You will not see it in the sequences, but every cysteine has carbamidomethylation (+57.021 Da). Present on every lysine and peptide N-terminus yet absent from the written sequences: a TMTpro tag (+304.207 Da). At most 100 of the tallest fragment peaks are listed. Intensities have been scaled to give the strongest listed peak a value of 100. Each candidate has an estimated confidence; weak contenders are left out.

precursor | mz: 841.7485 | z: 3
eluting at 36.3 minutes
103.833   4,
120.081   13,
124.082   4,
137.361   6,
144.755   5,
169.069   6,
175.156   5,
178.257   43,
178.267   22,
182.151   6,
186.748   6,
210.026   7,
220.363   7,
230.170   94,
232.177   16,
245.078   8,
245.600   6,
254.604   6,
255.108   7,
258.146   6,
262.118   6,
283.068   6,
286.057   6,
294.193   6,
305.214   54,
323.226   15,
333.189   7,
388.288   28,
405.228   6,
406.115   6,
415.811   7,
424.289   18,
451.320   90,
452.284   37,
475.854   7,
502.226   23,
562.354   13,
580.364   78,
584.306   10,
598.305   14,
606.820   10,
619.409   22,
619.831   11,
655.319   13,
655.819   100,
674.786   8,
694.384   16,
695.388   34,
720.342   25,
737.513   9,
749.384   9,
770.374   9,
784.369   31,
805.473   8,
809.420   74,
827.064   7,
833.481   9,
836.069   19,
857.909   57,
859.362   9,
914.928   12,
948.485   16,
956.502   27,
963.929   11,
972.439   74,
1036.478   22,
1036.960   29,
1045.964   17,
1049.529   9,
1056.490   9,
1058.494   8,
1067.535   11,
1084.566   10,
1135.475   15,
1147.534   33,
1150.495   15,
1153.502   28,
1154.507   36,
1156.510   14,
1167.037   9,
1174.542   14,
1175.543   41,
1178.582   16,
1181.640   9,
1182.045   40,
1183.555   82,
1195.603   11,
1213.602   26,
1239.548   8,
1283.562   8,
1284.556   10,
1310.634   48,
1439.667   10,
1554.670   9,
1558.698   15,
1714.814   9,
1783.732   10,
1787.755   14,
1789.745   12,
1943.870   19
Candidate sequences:
1. FQNDRTEDEQFNDEK 0.98
Formula: C95[13C]14H165N25[15N]4O39 | Error: +2.6 ppm | Cleavages seen: 11 of 14 | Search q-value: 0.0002 | From protein: Calcium-binding protein 39 (Cab39, Q06138) | Protein positions: 309-323 | Organism: Mus musculus | Precursor neutral mass: 2522.224 Da
Identified fragments:
  655.819 b8(2+)
  451.320 y1
  580.364 y2
  972.439 b13(2+)
  809.420 b4
  857.909 b11(2+)
  305.214 cleaved tag
  1310.634 b8
  452.284 b1
  695.388 y3
  784.369 b10(2+)
  1036.960 b14(2+)
  956.502 y5
  1213.602 y7
  720.342 b9(2+)
  502.226 internal DRTE
  1036.478 y14(2+)
  836.069 precursor-NH3(3+)
  1943.870 b13
  424.289 a1
  948.485 b5-NH3
  1178.582 b7-NH3
  694.384 b3
  598.305 b7(2+)
  120.081 immonium F
  562.354 y2-H2O
  914.928 b12(2+)
  1067.535 y6-NH3
  1195.603 b7
  963.929 b13-NH3(2+)
  1084.566 y6
  1439.667 b9
  1714.814 b11
  1049.529 b6-NH3
  245.078 internal ED
  262.118 internal FN

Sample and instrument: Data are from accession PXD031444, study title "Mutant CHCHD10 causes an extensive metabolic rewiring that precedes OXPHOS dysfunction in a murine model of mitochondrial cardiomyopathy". The specimen is from Mus musculus. Sample conditions: material: heart. Proteolytic enzyme: trypsin. Fragmentation by HCD; spectra measured on Orbitrap Fusion Lumos.